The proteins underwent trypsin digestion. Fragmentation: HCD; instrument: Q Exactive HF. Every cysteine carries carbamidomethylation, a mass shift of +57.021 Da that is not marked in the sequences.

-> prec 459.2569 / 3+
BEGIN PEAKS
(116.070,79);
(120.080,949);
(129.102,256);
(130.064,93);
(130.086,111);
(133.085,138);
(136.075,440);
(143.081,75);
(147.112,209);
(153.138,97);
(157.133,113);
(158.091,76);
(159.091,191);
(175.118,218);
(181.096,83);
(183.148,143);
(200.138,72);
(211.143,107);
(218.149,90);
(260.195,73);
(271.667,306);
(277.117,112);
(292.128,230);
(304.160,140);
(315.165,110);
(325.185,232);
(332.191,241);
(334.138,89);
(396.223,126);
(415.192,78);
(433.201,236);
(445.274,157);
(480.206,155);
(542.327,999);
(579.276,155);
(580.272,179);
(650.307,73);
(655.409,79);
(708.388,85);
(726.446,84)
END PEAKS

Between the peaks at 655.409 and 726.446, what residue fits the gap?
The interval measures 71.037 and matches alanine (A), residue mass 71.037.

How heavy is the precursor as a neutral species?
1374.749 Da, obtained as 3 × (m/z − 1.00728).

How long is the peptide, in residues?
Residues: 13.

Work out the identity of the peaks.
  147.112 y(1)
  218.149 y(2)
  332.191 y(3)
  445.274 y(4)
  542.327 y(5)
  271.667 y(5)++
  655.409 y(6)
  726.446 y(7)
  480.206 b(4)
  579.276 b(5)
  650.307 b(6)
  129.102 y(1)-H2O
  130.086 y(1)-NH3
  200.138 y(2)-H2O
  315.165 y(3)-NH3
  334.138 b(3)-H2O
  143.081 internal AA
  183.148 internal LP-CO
  211.143 internal LP
  292.128 internal YQ
  325.185 internal PLN
  396.223 internal PLNA
  136.075 imm(Y)

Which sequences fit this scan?
STYQVAALPLNAK [99%]

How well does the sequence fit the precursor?
Calc. m/z 459.2575, error -1.3 ppm.

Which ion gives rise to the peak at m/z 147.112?
m/z 147.112 represents y(1), namely the last residue (K), charge 1+.

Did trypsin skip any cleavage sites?
None present.